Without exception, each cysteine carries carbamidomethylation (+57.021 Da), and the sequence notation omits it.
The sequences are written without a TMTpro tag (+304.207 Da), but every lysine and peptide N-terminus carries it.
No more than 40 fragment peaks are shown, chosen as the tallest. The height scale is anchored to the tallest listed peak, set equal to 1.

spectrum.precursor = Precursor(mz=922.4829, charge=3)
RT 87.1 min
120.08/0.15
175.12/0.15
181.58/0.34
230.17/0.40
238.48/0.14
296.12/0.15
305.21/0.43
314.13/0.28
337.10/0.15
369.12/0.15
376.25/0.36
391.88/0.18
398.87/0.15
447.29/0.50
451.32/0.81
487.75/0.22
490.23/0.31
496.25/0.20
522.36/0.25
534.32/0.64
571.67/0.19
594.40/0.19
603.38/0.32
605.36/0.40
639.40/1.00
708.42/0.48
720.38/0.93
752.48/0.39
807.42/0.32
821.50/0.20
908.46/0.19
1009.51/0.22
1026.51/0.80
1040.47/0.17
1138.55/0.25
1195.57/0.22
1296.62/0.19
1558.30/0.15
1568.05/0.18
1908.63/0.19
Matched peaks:
120.08  immonium F
296.12  internal PTD-H2O
305.21  intact tag
314.13  internal PTD
376.25  b1+
447.29  b2+
451.32  y1+
534.32  b3+
605.36  b4+
639.40  y3+
720.38  b5+
752.48  y4+
807.42  b6+
908.46  b7+
1009.51  b8+
1138.55  b9+
1195.57  b10+
1296.62  b11+
Suggested sequence: AASADSTTEGTPTDGFTVLSTK (confidence 99%)
Modified residues: only the fixed ones | Molecular formula: C106[13C]14H195N25[15N]4O44 | Intensity explained: 57% | Bond coverage: 14 of 21 | Protein's organism: Mus musculus | Neutral mass: 2764.427 Da

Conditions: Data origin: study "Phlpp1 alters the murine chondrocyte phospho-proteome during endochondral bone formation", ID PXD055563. This one is from Mus musculus. The sample: material: chondrocytes; extract: total protein (unenriched); fraction: 12. Protease: trypsin. Spectra from Orbitrap Fusion Lumos.